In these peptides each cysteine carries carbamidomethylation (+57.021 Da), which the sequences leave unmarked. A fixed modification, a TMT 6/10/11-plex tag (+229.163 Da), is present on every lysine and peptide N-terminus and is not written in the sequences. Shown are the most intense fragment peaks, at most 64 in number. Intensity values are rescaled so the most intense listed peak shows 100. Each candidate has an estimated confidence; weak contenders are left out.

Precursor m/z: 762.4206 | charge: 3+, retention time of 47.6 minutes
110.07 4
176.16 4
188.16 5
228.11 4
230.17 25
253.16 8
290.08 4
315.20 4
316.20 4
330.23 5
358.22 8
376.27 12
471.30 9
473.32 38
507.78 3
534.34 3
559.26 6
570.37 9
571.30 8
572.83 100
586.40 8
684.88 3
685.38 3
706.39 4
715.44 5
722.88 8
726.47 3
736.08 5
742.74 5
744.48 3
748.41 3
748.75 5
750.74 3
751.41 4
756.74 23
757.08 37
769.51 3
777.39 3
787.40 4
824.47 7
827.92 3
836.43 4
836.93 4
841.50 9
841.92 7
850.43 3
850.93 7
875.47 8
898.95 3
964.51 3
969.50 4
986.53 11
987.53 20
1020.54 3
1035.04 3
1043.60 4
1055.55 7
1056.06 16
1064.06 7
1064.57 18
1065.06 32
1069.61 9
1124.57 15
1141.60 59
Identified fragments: 376.27: y1+, 473.32: y2+, 586.40: y3+, 715.44: y4+, 875.47: y5+, 572.83: y7++, 722.88: y10++, 358.22: b1+, 471.30: b2+, 570.37: b3+, 726.47: b4+, 841.50: b5+, 1141.60: b8+, 571.30: b8++, 850.43: b12++, 507.78: y6-NH3++, 824.47: b5-NH3+, 1124.57: b8-NH3+, 777.39: b11-NH3++, 841.92: b12-NH3++, 330.23: a1+, 756.74: p-NH3+++, 290.08: internal CE, 559.26: internal LRCE, 230.17: cleaved tag, 757.08: p-NH3+++ isotope
Suggested sequence: QLVRDNADLRCELPK (confident, 99%)
Theoretical neutral mass: 2284.2727 Da
Mass error: -14.3 ppm
Intensity explained: 64%
Bond coverage: 11 of 14
Neutral mass: 2284.240 Da
Order not fixed by the main ion series: N6-D8, L9-R10

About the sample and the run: The sample material stems from Mus musculus. Sample conditions: run type: fraction series; material: striatum; mixed conditions: vehicle + L-dopa and sitagliptin + L-dopa; fraction: fraction 01. The proteins were cleaved with trypsin. Instrument used: Orbitrap Exploris 240. Fragmentation used: HCD.